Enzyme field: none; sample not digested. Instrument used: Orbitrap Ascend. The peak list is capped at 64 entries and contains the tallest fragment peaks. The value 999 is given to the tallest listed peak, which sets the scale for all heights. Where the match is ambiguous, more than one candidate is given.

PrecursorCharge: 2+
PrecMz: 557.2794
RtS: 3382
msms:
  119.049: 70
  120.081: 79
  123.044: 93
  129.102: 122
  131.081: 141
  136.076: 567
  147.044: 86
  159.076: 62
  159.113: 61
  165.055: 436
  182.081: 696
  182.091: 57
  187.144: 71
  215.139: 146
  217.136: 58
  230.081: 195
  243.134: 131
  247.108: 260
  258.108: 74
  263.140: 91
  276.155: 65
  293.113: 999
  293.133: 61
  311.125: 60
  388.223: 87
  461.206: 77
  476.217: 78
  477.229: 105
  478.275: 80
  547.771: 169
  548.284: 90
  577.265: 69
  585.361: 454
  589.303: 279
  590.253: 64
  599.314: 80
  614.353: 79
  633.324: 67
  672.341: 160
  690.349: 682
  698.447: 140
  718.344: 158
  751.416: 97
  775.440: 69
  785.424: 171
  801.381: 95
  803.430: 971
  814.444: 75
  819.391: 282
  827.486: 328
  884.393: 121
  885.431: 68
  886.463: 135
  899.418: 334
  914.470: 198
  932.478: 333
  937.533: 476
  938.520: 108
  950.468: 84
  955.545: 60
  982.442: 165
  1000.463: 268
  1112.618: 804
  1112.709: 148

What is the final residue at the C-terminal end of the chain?
Tyrosine (Y)

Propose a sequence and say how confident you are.
* ITKSEMIEY (prob. 99%)

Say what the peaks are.
ion	m/z
Imm-Y	136.076
y1	182.081
a2	187.144
b2	215.139
int(IE)	243.134
y2-H2O	293.113
y2	311.125
int(SEMI)	461.206
int(KSEM)	476.217
b6-H2O	672.341
b6	690.349
a7	775.440
b7-H2O	785.424
b7	803.430
y7	899.418
b8-H2O	914.470
b8	932.478
y8	1000.463

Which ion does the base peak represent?
The peak at m/z 293.113 is the ion y2-H2O, which here means the last 2 residues (EY), charge 1+ after loss of water.

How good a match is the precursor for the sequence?
The error is +1.7 ppm, given a calculated m/z of 557.2785.